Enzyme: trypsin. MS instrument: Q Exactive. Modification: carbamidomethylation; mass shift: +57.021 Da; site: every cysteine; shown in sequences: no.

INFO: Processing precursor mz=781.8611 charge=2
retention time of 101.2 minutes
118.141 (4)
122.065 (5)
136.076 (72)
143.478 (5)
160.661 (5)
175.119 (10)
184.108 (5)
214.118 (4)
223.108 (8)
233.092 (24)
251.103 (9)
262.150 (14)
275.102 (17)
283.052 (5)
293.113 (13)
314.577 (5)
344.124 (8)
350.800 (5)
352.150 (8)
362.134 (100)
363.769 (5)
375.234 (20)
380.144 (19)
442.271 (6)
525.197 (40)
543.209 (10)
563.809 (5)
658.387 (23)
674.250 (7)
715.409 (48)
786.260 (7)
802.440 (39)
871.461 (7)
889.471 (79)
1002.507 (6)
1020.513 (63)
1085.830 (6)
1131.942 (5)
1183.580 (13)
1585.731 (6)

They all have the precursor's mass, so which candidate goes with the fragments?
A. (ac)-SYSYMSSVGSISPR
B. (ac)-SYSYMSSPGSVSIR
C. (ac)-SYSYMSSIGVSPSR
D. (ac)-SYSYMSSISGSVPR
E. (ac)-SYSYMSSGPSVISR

(E)

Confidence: 0.99
Peak annotations: {"136.08": "imm(Y)", "175.12": "y(1)", "223.11": "int YS-CO", "233.09": "int YS-H2O", "251.10": "int YS", "262.15": "y(2)", "275.10": "b(2)-H2O", "293.11": "b(2)", "352.15": "a(3)", "362.13": "b(3)-H2O", "375.23": "y(3)", "380.14": "b(3)", "525.20": "b(4)-H2O", "543.21": "b(4)", "658.39": "y(6)", "674.25": "b(5)", "715.41": "y(7)", "802.44": "y(8)", "871.46": "y(9)-H2O", "889.47": "y(9)", "1002.51": "y(10)-H2O", "1020.51": "y(10)", "1183.58": "y(11)"}